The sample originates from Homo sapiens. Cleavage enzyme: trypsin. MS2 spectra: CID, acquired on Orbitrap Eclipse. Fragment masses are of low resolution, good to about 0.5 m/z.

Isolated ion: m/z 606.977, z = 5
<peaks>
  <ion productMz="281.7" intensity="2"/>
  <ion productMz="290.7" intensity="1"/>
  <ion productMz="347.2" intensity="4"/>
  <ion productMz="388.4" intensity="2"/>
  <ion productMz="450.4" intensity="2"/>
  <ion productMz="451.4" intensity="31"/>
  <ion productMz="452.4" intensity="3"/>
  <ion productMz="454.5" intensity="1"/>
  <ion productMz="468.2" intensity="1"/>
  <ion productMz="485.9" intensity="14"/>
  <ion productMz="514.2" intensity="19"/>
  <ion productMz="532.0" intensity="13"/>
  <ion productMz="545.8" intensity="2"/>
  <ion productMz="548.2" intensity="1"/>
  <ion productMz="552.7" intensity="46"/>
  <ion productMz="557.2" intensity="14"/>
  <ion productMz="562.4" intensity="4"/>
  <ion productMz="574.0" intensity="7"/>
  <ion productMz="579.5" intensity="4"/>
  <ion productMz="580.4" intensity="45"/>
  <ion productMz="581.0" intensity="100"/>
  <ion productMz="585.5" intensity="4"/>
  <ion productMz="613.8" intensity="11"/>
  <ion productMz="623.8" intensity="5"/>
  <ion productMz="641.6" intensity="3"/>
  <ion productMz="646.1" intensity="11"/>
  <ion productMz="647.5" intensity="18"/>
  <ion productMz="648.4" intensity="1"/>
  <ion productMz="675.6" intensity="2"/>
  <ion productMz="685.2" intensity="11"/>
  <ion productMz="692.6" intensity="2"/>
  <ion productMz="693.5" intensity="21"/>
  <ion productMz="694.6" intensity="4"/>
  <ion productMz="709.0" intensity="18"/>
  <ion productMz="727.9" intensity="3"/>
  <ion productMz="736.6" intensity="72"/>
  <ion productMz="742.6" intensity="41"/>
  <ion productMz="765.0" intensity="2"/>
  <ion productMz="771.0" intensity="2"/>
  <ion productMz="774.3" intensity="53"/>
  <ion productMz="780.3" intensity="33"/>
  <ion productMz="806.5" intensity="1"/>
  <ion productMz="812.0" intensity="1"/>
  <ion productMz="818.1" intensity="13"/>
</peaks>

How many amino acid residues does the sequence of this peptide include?
Peptide length = 16 residues.

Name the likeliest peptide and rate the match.
[TMTpro]-VK[TMTpro]K[TMTpro]EDEVQAIATLIEK[TMTpro]
Assignment confidence: near certain, 99%
Next best: none

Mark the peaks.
{"451.4": "y1", "580.4": "y2", "693.5": "y3", "347.2": "y3++", "646.1": "y9++", "647.5": "b9+++", "685.2": "b10+++", "709.0": "b11+++", "742.6": "b12+++", "780.3": "b13+++", "562.4": "y2-H2O", "452.4": "y1 13C", "694.6": "y3 13C"}

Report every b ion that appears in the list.
b9, b10, b11, b12 and b13.